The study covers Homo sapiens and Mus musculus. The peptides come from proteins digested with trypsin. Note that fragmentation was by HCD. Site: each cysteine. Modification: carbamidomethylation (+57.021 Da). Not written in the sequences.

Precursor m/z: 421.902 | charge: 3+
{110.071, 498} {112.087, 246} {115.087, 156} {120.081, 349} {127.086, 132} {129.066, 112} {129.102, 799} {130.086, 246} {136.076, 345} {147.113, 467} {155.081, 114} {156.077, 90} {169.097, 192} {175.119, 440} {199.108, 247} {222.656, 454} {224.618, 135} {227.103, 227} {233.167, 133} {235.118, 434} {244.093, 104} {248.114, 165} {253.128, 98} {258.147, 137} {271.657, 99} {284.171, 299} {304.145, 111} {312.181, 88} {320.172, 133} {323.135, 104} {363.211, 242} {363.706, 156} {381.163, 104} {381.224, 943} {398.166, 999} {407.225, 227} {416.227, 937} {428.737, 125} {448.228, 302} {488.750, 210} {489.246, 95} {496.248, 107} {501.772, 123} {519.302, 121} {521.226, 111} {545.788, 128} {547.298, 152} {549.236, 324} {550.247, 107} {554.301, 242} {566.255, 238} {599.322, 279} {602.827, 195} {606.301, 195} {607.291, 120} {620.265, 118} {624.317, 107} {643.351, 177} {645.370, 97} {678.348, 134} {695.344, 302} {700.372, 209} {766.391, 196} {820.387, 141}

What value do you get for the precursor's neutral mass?
Take the m/z, subtract 1.00728, multiply what remains by 3, and you get 1262.684 Da.

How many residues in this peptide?
Residue count: 10.

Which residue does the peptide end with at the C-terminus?
The residue is arginine (R).

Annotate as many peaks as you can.
mz,ion
175.12,y1 +R
222.66,y3(2+) +RL
554.30,y9(2+)
320.17,b2 +RY
448.23,b3 +Q
224.62,b3(2+)
547.30,b4 +V
820.39,b7 +TGD
488.75,b8(2+) +R
271.66,y4-NH3(2+)
599.32,y5-NH3
700.37,y6-NH3
545.79,y9-NH3(2+)
519.30,a4
416.23,prec-NH3(3+)
258.15,internal VTG
112.09,imm(R-NH3)
136.08,imm(Y)

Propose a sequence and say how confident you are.
RYQVTGDRLR, 0.99